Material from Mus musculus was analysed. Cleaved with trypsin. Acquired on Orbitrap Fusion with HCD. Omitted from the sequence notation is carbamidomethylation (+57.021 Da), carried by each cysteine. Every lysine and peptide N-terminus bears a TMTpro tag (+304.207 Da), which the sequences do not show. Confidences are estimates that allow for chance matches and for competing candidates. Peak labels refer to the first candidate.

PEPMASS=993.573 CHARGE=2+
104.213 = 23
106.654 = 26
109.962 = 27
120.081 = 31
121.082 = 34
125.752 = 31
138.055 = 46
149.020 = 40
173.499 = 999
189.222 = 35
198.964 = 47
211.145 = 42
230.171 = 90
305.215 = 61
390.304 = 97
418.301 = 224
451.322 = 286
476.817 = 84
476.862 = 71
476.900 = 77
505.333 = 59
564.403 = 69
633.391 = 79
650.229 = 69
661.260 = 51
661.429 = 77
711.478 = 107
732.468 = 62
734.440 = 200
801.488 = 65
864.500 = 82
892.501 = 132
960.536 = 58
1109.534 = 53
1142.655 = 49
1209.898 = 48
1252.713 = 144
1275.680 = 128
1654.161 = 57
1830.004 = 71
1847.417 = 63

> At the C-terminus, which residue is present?
Lysine [K].

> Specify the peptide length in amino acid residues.
12 residues.

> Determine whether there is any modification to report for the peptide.
Negative.

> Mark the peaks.
  120.081 imm. F
  305.215 cleaved tag
  390.304 a1
  418.301 b1
  451.322 y1
  505.333 b2
  564.403 y2
  633.391 b3
  711.478 y3
  734.440 b4
  960.536 b6
  1252.713 y8
  1275.680 b9

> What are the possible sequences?
* LSQTPESLDFLK, probability 0.99

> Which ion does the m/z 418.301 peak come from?
At m/z 418.301 the ion is b1, which denotes the first residue (L), charge 1+.

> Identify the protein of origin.
Unconventional myosin-Ie (Myo1e, E9Q634), residues 1007 to 1018.

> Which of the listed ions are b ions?
b1, b2, b3, b4, b6 and b9.

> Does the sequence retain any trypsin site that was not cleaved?
There are none.